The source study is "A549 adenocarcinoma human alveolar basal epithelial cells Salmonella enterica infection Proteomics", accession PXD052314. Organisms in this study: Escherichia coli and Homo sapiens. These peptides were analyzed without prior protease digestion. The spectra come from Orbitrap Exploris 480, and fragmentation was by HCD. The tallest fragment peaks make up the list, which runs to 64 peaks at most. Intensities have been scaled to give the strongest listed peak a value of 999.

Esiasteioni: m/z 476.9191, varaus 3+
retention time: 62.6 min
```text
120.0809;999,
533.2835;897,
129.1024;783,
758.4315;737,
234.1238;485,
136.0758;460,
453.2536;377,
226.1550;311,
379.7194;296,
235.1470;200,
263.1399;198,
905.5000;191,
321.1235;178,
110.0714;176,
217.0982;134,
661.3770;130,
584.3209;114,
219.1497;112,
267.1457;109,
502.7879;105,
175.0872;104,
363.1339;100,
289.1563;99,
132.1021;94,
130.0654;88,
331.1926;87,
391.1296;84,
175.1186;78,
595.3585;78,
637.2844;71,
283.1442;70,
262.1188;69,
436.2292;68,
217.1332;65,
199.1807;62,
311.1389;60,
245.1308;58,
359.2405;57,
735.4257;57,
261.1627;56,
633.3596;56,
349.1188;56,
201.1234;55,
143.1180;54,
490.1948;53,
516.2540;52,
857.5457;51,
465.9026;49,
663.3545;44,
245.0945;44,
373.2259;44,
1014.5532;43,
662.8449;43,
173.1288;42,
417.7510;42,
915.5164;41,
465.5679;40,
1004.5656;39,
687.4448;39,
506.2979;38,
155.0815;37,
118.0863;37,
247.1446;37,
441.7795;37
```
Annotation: 175.1186: y1, 436.2292: y3, 533.2835: y4, 267.1457: y4²⁺, 661.3770: y5, 331.1926: y5²⁺, 758.4315: y6, 379.7194: y6²⁺, 905.5000: y7, 453.2536: y7²⁺, 1004.5656: y8, 502.7879: y8²⁺, 584.3209: y9²⁺, 262.1188: b2, 516.2540: y4-NH3, 245.0945: b2-NH3, 234.1238: a2, 217.1332: int. FP-CO, 219.1497: int. VF-CO, 226.1550: int. PK, 245.1308: int. FP, 247.1446: int. VF, 263.1399: int. YV, 283.1442: int. FY-CO, 311.1389: int. FY, 373.2259: int. FPK, 120.0809: Imm-F, 136.0758: Imm-Y
Candidate sequences:
* NFYVFPKPFNR: 99%
Modified residues: none | Molecular formula: C71H97N17O15 | Theoretical neutral mass: 1427.7350 Da | Precursor mass error: +0.3 ppm | Intensity explained: 66% | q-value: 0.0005 | Protein: Poly(A)-specific ribonuclease PARN (PARN, O95453) | Position in protein: 89-99 | Organism: Homo sapiens | Precursor neutral mass: 1427.735 Da | Order not shown by the fragments: N1-F2, F9-N10